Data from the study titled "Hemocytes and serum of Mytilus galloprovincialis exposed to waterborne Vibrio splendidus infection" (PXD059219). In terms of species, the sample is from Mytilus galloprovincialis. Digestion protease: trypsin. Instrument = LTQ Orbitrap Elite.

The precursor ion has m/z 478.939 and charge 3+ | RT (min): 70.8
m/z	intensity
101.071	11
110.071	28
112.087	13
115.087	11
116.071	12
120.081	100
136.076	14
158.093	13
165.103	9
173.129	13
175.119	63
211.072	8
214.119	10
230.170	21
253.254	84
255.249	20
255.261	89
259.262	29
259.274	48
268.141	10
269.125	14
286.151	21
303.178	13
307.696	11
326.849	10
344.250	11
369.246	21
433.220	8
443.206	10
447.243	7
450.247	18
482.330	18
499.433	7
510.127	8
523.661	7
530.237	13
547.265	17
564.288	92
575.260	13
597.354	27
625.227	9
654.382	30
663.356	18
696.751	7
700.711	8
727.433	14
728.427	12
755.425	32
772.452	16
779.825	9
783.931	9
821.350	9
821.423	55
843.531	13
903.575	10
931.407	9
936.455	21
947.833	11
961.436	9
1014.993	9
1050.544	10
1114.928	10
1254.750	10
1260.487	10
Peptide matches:
  [+229.1629]-RLDGTVNFQR (moderate, 70%)
  [+229.1629]-RLDGSINFQR (very low, 5%)
Neutral mass: 1433.795 Da
Matched peaks, assuming the first: [(101.071, "immonium Q"), (112.087, "immonium R-NH3"), (120.081, "immonium F"), (158.093, "y1-NH3"), (175.119, "y1"), (214.119, "int. VN"), (230.170, "tag ion"), (286.151, "y2-NH3"), (303.178, "y2"), (307.696, "b3 2+"), (433.220, "y3-NH3"), (450.247, "y3"), (482.330, "b2-NH3"), (547.265, "y4-NH3"), (564.288, "y4"), (597.354, "b3-NH3"), (654.382, "b4-NH3"), (663.356, "y5"), (755.425, "b5-NH3"), (772.452, "b5"), (821.423, "y7"), (936.455, "y8")]